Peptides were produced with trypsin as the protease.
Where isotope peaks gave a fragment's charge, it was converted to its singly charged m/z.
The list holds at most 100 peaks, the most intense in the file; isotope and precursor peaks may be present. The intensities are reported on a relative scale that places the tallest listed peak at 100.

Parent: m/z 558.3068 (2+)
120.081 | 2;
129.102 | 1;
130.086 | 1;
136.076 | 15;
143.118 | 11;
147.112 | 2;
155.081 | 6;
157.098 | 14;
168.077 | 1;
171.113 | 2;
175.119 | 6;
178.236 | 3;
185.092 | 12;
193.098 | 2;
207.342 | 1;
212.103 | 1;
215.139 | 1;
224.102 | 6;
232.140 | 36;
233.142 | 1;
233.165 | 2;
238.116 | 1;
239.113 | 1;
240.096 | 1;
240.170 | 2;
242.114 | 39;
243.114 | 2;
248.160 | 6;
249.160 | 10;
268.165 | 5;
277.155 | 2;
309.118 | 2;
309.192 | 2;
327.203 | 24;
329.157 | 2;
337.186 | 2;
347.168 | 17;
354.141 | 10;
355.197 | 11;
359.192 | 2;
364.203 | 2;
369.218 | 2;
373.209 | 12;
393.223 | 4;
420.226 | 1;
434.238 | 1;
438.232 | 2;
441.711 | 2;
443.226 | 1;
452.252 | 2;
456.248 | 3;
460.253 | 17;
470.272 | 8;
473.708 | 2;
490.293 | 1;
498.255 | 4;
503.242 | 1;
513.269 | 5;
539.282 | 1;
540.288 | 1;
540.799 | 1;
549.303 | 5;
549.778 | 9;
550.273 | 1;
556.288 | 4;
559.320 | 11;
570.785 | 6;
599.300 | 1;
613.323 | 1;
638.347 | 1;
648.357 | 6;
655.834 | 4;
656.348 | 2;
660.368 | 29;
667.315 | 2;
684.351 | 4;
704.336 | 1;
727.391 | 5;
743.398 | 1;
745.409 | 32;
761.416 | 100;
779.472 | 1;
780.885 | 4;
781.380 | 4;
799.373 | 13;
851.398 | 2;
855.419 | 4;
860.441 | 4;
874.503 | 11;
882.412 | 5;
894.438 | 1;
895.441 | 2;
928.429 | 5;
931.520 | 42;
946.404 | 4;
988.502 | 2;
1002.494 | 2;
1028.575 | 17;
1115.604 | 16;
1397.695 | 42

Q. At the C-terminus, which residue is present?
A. Arginine, symbol R.

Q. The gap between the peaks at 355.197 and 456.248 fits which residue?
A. Measured gap 101.051 versus residue mass 101.048: a match to threonine (T).

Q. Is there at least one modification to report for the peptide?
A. Yes. On the peptide: deamidation on N9.

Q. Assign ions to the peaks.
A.
143.118: internal GI-28
155.081: internal PG
157.098: a2
171.113: internal GI
175.119: y1
185.092: b2
215.139: internal IT
224.102: b3-18
232.140: y2
233.142: y2 13C
242.114: b3
243.114: b3 13C
268.165: internal PGI
327.203: a4
329.157: y3-18
337.186: b4-18
347.168: y3
355.197: b4
373.209: internal GITT
438.232: b5-18
443.226: y4-17
456.248: b5
460.253: y4
539.282: b6-18
549.303: precursor-18(2+)
638.347: b7-18
660.368: y6
743.398: y7-18
761.416: y7
874.503: y8
931.520: y9
1028.575: y10
1115.604: precursor

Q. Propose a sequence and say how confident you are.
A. SPGITTVIN(deam)GR
Conf.: 99%
Other candidates: n/a

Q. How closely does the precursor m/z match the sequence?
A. m/z calculated: 558.3064. Resulting error: +0.7 ppm.